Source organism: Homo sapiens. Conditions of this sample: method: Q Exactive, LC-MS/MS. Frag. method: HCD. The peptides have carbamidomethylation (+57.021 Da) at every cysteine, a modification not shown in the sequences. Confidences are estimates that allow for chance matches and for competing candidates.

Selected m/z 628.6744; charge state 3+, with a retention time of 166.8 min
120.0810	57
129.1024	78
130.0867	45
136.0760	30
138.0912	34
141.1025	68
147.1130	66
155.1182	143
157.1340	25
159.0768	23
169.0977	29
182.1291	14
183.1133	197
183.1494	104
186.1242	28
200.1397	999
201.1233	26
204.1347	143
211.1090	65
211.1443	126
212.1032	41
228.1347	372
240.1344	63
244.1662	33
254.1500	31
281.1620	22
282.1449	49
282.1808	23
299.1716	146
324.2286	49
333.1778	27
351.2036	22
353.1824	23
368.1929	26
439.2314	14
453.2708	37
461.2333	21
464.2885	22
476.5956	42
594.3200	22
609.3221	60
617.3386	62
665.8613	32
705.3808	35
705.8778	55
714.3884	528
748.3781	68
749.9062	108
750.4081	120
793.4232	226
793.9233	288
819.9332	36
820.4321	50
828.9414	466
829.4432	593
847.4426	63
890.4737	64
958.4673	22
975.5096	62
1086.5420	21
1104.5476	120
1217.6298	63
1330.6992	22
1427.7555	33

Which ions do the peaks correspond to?
147.1130 -> y1; 204.1347 -> y2; 333.1778 -> y3; 461.2333 -> y4; 617.3386 -> y5; 748.3781 -> y6; 847.4426 -> y7; 975.5096 -> y8; 1104.5476 -> y9; 1217.6298 -> y10; 609.3221 -> y10²⁺; 665.8613 -> y11²⁺; 714.3884 -> y12²⁺; 749.9062 -> y13²⁺; 793.4232 -> y14²⁺; 828.9414 -> y15²⁺; 228.1347 -> b2; 299.1716 -> b3; 129.1024 -> y1-H2O; 130.0867 -> y1-NH3; 186.1242 -> y2-H2O; 829.4432 -> y7-H2O; 1086.5420 -> y9-H2O; 705.3808 -> y12-H2O²⁺; 705.8778 -> y12-NH3²⁺; 819.9332 -> y15-H2O²⁺; 820.4321 -> y15-NH3²⁺; 211.1090 -> b2-NH3; 281.1620 -> b3-H2O; 282.1449 -> b3-NH3; 368.1929 -> b4-H2O; 439.2314 -> b5-H2O; 200.1397 -> a2; 141.1025 -> int AP-CO; 159.0768 -> int AS; 169.0977 -> int AP; 183.1494 -> int PL-CO; 211.1443 -> int PL; 282.1808 -> int APL; 324.2286 -> int PLL; 453.2708 -> int PLLE; 750.4081 -> y13²⁺ 13C; 793.9233 -> y14²⁺ 13C

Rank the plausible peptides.
NLASAPLLEQVMRQEGK
Estimated confidence: 0.99

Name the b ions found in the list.
b2 and b3.

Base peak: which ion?
Peak m/z 200.1397 -> a2: the first 2 residues (NL), charge 1+, minus CO.

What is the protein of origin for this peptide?
Sterol 26-hydroxylase, mitochondrial (CYP27A1, Q02318), residues 107 to 123.